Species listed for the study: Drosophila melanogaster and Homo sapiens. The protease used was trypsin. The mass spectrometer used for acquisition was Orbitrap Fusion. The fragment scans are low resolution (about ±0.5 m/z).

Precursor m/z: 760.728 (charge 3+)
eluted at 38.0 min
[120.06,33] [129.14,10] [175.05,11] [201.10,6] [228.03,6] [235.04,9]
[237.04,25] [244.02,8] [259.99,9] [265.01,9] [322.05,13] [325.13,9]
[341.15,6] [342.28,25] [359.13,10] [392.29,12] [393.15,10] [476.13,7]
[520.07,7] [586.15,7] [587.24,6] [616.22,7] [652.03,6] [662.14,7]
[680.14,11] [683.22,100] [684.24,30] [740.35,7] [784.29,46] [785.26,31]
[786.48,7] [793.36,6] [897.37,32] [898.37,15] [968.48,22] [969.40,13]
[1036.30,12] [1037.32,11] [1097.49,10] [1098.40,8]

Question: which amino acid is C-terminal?
Arginine, R.

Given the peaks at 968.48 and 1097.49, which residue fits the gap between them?
The gap is 129.01, which matches glutamate (E), residue mass 129.04.

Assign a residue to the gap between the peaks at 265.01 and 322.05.
Measured gap 57.04 versus residue mass 57.02: a match to glycine (G).

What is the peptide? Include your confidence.
TYGVC[Carbamidomethyl]VLQDFEALTPNLLAR (prob. 99%)

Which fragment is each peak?
175.05  y1
359.13  y3
586.15  y5
683.22  y6
342.28  y6(2+)
784.29  y7
897.37  y8
968.48  y9
1097.49  y10
265.01  b2
322.05  b3
680.14  b6
793.36  b7
1036.30  b9
228.03  y2-H2O
341.15  y3-H2O
662.14  b6-H2O
237.04  a2 or y4(2+)
120.06  immonium F
684.24  y6 M+1
898.37  y8 M+1
969.40  y9 M+1
1098.40  y10 M+1

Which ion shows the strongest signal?
Assignment for m/z 683.22: y6, i.e. the last 6 residues (PNLLAR), charge 1+.

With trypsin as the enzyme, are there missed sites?
No site was missed.